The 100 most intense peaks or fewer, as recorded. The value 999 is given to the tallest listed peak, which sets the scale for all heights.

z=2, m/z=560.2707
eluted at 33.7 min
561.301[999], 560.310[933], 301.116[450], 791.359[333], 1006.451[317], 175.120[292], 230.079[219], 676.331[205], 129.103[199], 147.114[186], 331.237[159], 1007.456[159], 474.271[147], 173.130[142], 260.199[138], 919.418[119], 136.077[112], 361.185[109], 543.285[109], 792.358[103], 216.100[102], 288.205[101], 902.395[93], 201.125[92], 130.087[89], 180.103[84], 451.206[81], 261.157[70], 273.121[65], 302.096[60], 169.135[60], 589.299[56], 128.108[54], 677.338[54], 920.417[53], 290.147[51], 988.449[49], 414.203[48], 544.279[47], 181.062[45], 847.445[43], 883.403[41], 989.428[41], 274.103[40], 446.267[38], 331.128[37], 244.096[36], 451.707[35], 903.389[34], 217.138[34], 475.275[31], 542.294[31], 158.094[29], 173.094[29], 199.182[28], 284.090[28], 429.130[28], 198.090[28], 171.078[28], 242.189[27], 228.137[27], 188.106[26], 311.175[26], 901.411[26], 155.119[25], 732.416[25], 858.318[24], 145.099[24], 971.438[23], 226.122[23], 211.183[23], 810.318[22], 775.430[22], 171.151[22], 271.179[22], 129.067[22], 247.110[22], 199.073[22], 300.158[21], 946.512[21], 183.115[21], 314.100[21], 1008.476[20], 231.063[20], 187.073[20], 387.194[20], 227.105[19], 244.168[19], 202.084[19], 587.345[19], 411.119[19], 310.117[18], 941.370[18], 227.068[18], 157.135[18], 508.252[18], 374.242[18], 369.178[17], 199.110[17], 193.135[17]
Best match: ISQDSN[Deamidated]LADR, very strong
Modifications: deamidation on N6
Theoretical neutral mass: 1118.5204 Da
Bond coverage: 9 of 9
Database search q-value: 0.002
Source protein: SUN domain-containing protein (A0A8R1WJ53)
Position in protein: 448-457
Protein's organism: Bombyx mori
Neutral mass: 1118.527 Da
Residues the ladder does not order: none
Peak identities:
m/z 175.120: y1
m/z 290.147: y2
m/z 361.185: y3
m/z 474.271: y4
m/z 589.299: y5
m/z 676.331: y6
m/z 791.359: y7
m/z 919.418: y8
m/z 1006.451: y9
m/z 201.125: b2
m/z 158.094: y1-NH3
m/z 273.121: y2-NH3
m/z 901.411: y8-H2O
m/z 902.395: y8-NH3
m/z 451.206: y8-H2O^2
m/z 989.428: y9-NH3
m/z 183.115: b2-H2O
m/z 311.175: b3-H2O
m/z 173.130: a2
m/z 300.158: internal-N[Deamidated]LA
m/z 331.128: internal-SQD
m/z 451.707: y8-H2O^2 13C
m/z 475.275: y4 13C
m/z 677.338: y6 13C
m/z 792.358: y7 13C
m/z 920.417: y8 13C
m/z 1007.456: y9 13C

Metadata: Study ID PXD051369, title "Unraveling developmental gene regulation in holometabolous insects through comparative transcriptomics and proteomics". Biological source: Bombyx mori. The sample: material: whole animal; time: egg, freshly laid (white); stage: egg. Proteolysis: trypsin. MS2 spectra: HCD, acquired on Orbitrap Exploris 480.